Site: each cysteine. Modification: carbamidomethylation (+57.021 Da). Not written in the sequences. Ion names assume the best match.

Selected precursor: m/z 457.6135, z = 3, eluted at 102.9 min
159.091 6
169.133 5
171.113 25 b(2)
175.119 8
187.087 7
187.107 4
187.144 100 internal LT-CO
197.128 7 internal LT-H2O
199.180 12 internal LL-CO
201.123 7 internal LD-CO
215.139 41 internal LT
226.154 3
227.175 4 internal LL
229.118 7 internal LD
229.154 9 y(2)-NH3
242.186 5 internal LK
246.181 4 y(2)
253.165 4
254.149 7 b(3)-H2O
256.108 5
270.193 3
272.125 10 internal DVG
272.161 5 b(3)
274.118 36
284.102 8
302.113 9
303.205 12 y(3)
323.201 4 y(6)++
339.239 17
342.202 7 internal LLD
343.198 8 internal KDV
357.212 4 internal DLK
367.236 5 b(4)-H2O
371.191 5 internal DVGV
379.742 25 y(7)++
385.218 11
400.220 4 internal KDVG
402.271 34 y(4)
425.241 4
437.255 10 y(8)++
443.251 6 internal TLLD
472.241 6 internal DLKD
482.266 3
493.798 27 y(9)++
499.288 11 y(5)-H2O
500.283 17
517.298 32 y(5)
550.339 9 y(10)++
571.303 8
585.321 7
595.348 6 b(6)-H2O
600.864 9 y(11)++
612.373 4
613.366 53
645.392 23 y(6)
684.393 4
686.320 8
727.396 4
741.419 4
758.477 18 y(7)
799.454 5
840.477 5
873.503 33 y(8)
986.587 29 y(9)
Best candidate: GLTLLDLKDVGVK 99%
Chemical formula: C62H111N15O19
Calculated monoisotopic mass: 1369.8181 Da
Mass error: +0.4 ppm
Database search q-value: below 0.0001
From protein: ATPase MipZ (SPO0689, Q5LVL1)
Species: Ruegeria pomeroyi
Observed mass: 1369.819 Da
Residues the ladder does not order: G1-L2, V12-K13

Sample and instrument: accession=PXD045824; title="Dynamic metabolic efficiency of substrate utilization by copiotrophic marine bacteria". Organisms in this study: Alteromonas macleodii and Ruegeria pomeroyi DSS-3. Recorded for this sample: strain: DSS-3; material: cells; medium: glucose + acetate. Proteolytic enzyme: trypsin. Analysis was carried out on Orbitrap Fusion.